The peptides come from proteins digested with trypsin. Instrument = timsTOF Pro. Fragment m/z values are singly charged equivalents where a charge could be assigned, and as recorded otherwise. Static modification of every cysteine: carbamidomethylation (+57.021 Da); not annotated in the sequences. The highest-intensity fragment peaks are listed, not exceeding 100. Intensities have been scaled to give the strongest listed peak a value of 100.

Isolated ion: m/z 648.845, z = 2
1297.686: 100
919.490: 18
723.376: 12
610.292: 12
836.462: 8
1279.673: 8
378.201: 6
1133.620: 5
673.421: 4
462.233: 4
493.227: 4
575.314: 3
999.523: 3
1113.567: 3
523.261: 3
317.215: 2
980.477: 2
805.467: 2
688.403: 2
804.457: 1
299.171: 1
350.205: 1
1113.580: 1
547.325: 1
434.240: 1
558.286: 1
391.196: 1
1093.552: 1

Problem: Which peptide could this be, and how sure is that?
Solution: YK[hydroxyisobutyryl]DMGTVVLGK
Confidence: 0.90

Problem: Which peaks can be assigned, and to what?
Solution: 317.215 is y_3; 350.205 is a_2; 378.201 is b_2; 493.227 is b_3; 673.421 is y_7; 804.457 is y_8; 919.490 is y_9; 980.477 is b_8; 1093.552 is b_9; 1133.620 is y_10

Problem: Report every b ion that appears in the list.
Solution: b2, b3, b8 and b9.